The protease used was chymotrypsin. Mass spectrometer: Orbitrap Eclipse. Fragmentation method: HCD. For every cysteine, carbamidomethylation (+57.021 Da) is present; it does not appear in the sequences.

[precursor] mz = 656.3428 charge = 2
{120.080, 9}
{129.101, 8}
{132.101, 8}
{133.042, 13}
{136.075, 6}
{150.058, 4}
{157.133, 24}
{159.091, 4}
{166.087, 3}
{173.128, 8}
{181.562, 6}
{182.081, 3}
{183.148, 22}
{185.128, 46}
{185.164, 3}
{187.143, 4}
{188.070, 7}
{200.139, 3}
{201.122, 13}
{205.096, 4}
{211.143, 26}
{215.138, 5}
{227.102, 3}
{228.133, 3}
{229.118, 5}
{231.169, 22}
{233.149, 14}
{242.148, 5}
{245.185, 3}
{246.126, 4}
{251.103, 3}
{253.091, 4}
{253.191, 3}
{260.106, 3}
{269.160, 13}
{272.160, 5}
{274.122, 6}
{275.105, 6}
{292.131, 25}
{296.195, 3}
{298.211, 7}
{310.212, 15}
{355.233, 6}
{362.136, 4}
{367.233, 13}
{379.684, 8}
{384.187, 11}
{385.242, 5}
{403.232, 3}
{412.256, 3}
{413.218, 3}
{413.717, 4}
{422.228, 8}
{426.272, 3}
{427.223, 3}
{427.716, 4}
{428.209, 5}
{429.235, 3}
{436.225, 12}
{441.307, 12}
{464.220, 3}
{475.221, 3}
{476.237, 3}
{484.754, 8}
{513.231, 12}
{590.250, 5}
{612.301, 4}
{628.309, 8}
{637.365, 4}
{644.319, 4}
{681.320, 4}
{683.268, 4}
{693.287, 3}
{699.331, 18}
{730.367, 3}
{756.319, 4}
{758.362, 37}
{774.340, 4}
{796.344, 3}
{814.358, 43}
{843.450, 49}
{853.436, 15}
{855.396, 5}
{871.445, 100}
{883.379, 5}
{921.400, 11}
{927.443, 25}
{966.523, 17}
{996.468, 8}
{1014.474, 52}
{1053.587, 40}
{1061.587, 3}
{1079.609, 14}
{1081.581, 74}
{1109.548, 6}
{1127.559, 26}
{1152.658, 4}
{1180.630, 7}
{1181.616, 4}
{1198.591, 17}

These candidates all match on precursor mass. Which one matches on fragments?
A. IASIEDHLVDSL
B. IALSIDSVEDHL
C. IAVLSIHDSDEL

Best fit: B

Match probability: 0.99
Ions assigned: 132.10 is y1+, 157.13 is a2+, 185.13 is b2+, 269.16 is y2+, 272.16 is ALS internal, 298.21 is b3+, 367.23 is b4-H2O+, 384.19 is y3+, 385.24 is b4+, 429.24 is LSID internal, 464.22 is y8++, 513.23 is y4+, 612.30 is y5+, 681.32 is y6-H2O+, 699.33 is y6+, 796.34 is y7-H2O+, 814.36 is y7+, 927.44 is y8+, 996.47 is y9-H2O+, 1014.47 is y9+, 1109.55 is y10-H2O+, 1127.56 is y10+, 1198.59 is y11+